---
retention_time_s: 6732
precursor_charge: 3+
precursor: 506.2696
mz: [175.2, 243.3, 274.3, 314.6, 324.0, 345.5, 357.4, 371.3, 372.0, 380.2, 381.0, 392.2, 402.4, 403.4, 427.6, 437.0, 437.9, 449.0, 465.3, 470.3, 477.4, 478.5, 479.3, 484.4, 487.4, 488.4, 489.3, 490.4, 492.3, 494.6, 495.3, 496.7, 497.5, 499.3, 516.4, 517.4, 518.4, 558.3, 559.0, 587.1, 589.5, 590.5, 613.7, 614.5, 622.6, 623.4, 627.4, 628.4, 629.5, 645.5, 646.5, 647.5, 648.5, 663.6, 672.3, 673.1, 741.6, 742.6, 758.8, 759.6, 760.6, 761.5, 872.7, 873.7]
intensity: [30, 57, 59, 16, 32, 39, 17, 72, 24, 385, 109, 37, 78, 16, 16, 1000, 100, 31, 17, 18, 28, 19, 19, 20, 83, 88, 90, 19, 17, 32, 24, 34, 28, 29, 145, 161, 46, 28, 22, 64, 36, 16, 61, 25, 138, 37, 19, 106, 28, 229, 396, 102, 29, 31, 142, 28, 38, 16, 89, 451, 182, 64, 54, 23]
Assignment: VC[Propionamide]PFAGILENGAVR (70%)
Observed mass: 1515.787 Da
Peak assignments: y1 +R = 175.2; y3 +AV = 345.5; y4 +G = 402.4; y5 +N = 516.4; y6 +E = 645.5; b5 = 589.5; b6 +G = 646.5; b7 +I = 759.6; b8 +L = 872.7; b11^2 +ENG = 587.1; b13^2 +AV = 672.3; y7^2 or b7^2 = 380.2; y12^2 or b12^2 = 622.6; b6-18 or y6-17 = 628.4; y4+i = 403.4; b5+i = 590.5; b6+i = 647.5; b7+i = 760.6; b8+i = 873.7

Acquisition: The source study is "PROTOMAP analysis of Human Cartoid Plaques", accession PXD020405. Material from Homo sapiens was analysed. The study compares the proteome of ruptured (ulcerated) regions of human carotid atherosclerotic plaques with stable plaque tissue from the same specimens, using the PROTOMAP approach. Sample conditions: material: carotid atherosclerotic plaque tissue; clinical group: carotid atherosclerosis; method: SDS-PAGE in-gel tryptic digest, label-free LC-MS/MS; fraction: gel band 10. Cleaved with trypsin. Method used for fragmentation: CID. Fragment m/z values are accurate only to about 0.5.